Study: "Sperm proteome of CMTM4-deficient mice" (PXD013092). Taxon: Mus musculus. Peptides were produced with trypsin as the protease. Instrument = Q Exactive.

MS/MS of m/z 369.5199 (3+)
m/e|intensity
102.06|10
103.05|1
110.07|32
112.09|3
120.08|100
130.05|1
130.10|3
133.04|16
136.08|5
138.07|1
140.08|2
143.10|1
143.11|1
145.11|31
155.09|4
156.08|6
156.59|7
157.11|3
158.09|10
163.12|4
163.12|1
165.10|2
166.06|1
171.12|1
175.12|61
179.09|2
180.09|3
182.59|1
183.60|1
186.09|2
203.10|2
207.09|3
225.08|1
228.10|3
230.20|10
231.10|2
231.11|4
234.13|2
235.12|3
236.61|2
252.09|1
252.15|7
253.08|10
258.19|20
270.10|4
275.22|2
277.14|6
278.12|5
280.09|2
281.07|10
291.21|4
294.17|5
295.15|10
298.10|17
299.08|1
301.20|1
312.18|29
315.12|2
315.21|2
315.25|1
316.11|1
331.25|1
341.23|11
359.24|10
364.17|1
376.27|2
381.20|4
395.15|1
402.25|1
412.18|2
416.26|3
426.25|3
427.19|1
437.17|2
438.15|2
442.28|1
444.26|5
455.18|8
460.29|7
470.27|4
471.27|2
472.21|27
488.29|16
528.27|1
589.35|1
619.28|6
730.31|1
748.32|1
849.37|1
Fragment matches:
102.06: imm. E
110.07: imm. H
112.09: imm. R-NH3
120.08: imm. F
133.04: imm. C(cam)
145.11: tag ion
156.59: y(2)(2+)
157.11: y(1)-H2O
158.09: y(1)-NH3
175.12: y(1)
203.10: int. TE-CO
228.10: y(3)-NH3(2+)
230.20: a(1)
231.10: int. TE
236.61: y(3)(2+)
258.19: b(1)
270.10: int. C[Carbamidomethyl]H-CO
294.17: y(2)-H2O
295.15: y(2)-NH3
298.10: int. C[Carbamidomethyl]H
312.18: y(2)
331.25: a(2)
341.23: b(2)-H2O
359.24: b(2)
455.18: y(3)-NH3
460.29: a(3)
470.27: b(3)-H2O
472.21: y(3)
488.29: b(3)
619.28: y(4)
730.31: y(5)-H2O
748.32: y(5)
849.37: y(6)
Likeliest peptide: [iTRAQ4plex]-ITEFC[Carbamidomethyl]HR
Est. probability: 0.90
Other contenders: n/a
Mods: an iTRAQ 4-plex tag on the N-terminus and carbamidomethylation on C5
Elemental formula: C45[13C]3H75N14[15N]O13S
Precursor mass error: -7.4 ppm
Bonds covered: 6 of 6
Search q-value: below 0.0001
From protein: Protein disulfide-isomerase (P4hb, P09103)
Protein positions: 341-347
Organism: Mus musculus
Observed mass: 1105.538 Da
Order taken from the database: none